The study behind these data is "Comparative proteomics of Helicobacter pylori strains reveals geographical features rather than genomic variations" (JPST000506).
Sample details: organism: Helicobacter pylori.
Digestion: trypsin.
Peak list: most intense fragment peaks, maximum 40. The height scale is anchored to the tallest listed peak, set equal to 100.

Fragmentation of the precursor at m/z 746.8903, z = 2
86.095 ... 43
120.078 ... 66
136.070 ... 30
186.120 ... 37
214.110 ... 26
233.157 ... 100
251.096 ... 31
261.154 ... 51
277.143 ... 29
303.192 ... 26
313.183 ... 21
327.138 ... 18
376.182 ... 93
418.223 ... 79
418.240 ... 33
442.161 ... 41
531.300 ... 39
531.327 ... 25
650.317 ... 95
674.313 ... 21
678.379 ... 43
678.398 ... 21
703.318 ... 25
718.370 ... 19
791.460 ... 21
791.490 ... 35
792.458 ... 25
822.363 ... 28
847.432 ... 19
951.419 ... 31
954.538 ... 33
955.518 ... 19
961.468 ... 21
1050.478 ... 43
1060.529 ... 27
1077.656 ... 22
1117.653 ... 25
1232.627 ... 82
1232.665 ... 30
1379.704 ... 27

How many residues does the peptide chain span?
12 amino acid residues.

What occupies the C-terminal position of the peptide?
K = lysine.

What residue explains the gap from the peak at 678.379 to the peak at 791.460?
Observed 113.081, residue mass 113.084, matched to leucine or isoleucine (L/I).

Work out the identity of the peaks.
y4 418.22, y6 678.38, y7 791.46, y8 954.54, y10 1232.63, y11 1379.70, b3 376.18, DYY internal 442.16, Imm-L/I 86.10

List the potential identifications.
{"LFDYYLFLN[Deamidated]GVK": "90%"}